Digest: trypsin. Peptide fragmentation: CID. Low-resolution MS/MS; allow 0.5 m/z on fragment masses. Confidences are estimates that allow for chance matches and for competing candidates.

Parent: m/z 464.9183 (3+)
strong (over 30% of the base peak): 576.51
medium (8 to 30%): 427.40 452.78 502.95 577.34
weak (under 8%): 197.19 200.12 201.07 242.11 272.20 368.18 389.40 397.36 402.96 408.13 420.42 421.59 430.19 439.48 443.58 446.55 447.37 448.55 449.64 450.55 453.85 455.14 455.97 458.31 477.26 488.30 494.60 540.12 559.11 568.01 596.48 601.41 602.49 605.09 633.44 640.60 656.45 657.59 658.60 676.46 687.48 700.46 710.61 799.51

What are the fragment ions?
  477.26 y4
  605.09 y5
  676.46 y6
  502.95 y9^2+
  576.51 y10^2+
  640.60 y11^2+
  427.40 y11^3+
  242.11 b2
  700.46 b6-NH3

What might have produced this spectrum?
  IKFAEKAQAAC[Carbamidomethyl]R 0.99

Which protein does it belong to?
Thiamine-phosphate synthase (thiE, P39594), residues 59 to 70.

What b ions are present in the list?
b2.

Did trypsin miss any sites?
The sequence shows 2: after K2 and K6.

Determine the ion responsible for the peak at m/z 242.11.
For m/z 242.11, the assignment is b2: the first 2 residues (IK), charge 1+.